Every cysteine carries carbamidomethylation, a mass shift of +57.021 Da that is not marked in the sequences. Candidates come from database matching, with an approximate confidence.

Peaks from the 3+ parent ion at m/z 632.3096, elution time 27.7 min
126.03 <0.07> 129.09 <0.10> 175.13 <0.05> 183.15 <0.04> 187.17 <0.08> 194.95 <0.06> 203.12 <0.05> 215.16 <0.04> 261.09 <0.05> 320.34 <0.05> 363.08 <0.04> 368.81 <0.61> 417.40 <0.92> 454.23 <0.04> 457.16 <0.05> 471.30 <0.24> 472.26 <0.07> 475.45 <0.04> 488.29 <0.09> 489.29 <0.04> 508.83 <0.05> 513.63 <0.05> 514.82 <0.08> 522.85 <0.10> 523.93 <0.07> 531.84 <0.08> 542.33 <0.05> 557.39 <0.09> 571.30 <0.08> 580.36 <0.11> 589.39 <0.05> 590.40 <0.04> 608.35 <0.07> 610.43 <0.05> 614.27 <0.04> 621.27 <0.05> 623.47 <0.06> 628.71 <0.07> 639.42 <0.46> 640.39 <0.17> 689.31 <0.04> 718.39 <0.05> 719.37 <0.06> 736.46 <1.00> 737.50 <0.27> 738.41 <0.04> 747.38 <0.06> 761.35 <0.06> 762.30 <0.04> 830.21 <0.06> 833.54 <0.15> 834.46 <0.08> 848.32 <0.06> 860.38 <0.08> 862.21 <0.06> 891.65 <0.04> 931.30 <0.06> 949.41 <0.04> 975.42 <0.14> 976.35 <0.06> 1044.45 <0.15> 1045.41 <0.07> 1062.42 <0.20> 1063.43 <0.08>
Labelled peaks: y7 736.46 | y8²⁺ 417.40 | y7²⁺ 368.81 | y6 639.42 | y7 isotope 737.50 | y4 471.30 | b10 1062.42 | y6 isotope 640.39 | y8 833.54 | b10-H2O 1044.45 | b9 975.42 | b11²⁺ 580.36 | y1-H2O 129.09 | b10-H2O²⁺ 522.85 | b9²⁺ 488.29 | a2 187.17 | b11-H2O²⁺ 571.30 | b8 860.38 | b10 isotope 1063.43 | y8 isotope 834.46 | b10²⁺ 531.84 | y4 isotope 472.26 | b12²⁺ 628.71 | y7-NH3 719.37 | b9 isotope 976.35 | b15²⁺ 761.35 | y2 261.09 | y5 542.33 | y7-H2O 718.39 | b2 215.16 | y4-NH3 454.23 | y17²⁺ 891.65
Peptide: ITGRDDSDDSPPPAPLNK
Chance of being right: 80%
Other candidates: LTGRDDSDDSPPPAPLNK (prob. 20%)
I/L variants: identical fragment masses.

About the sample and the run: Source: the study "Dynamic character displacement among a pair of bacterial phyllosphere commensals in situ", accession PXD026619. The study's record names Rhizobium sp. Leaf68 and Sphingomonas sp. Leaf257. The protease here was trypsin. Tandem mass spectra were obtained on Orbitrap Fusion by means of HCD fragmentation. Expect fragment mass errors of up to 0.5 m/z.